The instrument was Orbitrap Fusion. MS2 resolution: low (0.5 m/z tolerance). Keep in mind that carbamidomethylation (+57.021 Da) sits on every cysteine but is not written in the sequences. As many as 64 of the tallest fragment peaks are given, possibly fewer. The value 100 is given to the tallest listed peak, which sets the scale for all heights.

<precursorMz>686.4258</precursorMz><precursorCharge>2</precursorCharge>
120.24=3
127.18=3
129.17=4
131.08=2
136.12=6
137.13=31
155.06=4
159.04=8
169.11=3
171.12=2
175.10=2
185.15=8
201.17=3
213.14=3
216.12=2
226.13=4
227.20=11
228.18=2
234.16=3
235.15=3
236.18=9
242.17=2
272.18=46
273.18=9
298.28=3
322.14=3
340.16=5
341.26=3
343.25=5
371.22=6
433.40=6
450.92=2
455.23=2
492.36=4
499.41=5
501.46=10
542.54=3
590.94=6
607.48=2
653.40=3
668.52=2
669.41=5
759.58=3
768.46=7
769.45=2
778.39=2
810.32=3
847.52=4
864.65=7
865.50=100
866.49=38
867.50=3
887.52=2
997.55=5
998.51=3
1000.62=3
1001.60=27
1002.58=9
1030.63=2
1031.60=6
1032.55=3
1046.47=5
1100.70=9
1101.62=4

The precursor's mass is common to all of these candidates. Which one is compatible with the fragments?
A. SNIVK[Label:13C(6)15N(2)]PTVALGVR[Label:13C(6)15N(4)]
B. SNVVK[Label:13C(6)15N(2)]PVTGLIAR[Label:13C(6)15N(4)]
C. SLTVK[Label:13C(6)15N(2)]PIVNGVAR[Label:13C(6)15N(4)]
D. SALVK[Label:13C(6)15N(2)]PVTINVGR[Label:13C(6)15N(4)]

D fits best.

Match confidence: high
Matched peaks: a2 (131.08), b2 (159.04), y1 (185.15), y2 (242.17), b3 (272.18), a4 (343.25), b4 (371.22), y4 (455.23), y9 2+ (501.46), y11 2+ (607.48), y6 (669.41), y7 (768.46), y7 iso1 (769.45), y8-H2O (847.52), y8 (865.50), y8 iso1 (866.49), y9 (1001.60), y9 iso1 (1002.58), b10 (1031.60), b10 iso1 (1032.55), y10 (1100.70), y10 iso1 (1101.62)